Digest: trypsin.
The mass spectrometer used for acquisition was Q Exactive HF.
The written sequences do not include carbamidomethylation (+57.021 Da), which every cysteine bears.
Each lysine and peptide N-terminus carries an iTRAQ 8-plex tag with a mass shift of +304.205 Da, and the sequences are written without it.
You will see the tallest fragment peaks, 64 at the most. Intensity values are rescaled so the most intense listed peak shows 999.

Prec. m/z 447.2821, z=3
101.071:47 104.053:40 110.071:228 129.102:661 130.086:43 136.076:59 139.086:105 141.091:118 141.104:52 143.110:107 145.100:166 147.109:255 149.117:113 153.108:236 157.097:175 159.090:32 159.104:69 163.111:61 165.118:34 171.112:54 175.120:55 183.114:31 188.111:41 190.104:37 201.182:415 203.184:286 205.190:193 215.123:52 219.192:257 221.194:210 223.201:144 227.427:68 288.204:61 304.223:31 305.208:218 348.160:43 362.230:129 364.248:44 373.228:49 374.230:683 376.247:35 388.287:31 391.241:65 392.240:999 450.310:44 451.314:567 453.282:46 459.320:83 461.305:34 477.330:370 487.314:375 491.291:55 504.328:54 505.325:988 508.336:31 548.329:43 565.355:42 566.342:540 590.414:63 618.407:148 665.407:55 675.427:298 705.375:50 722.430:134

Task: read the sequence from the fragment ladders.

From precursor m/z 447.2821 and charge 3+, the neutral mass comes to 1338.824 Da.

y series read C-terminus first; origin at water plus a proton (19.018):
y1 451.314: +432.296 = K(+304.21)
y2 566.342: +115.028 = D
y3 665.407: +99.065 = V
y4 722.430: +57.023 = G
Subtract the last y ion from the whole peptide (MH+): 617.40 = an unassigned stretch

Starting from a proton (1.007), the b series reads from the N-terminus:
b1 392.240: +391.233 = S with the terminal +304.21
b2 505.325: +113.085 = L/I
b3 618.407: +113.082 = L/I
b4 675.427: +57.020 = G
Difference between MH+ less water and the last b ion: 646.39 = an unassigned stretch

The spectrum is assigned to SLIGVDK, calculated mass 1338.833 Da. Telling L from I takes more than these masses.

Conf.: 0.99
Fragment ions:
GV-CO internal: 129.102
GV internal: 157.097
IG internal: 171.112
tag ion: 305.208
a1: 364.248
b1: 392.240
y1: 451.314
a2: 477.330
b2-H2O: 487.314
b2: 505.325
y2-H2O: 548.329
y2: 566.342
a3: 590.414
b3: 618.407
y3: 665.407
b4: 675.427
y4: 722.430